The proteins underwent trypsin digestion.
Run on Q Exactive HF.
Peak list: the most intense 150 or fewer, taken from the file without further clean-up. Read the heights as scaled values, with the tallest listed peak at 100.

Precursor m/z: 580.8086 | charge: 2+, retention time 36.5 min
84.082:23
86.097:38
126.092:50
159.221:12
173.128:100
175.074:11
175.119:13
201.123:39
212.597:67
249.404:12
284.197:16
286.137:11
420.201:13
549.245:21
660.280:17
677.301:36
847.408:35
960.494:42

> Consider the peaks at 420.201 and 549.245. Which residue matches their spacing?
Here the gap is 129.044, a match for glutamate (E) with its residue mass of 129.043.

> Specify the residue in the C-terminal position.
Arginine, i.e. R.

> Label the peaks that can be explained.
175.12 -> y1, 420.20 -> y3, 549.25 -> y4, 677.30 -> y5, 847.41 -> y6, 960.49 -> y7, 201.12 -> b2, 660.28 -> y5-NH3, 173.13 -> a2, 284.20 -> int LK(ac), 86.10 -> imm. L/I, 126.09 -> imm. K(ac)-NH3

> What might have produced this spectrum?
* TVLK(ac)QEMNR: 0.99

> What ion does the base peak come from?
m/z 173.128, ion a2, the first 2 residues (TV), charge 1+, minus CO.

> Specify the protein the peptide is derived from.
N-alpha-acetyltransferase 15, NatA auxiliary subunit (Naa15, Q80UM3), residues 731 to 739.

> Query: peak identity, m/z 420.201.
m/z 420.201 is due to y3, that is, the last 3 residues (MNR), charge 1+.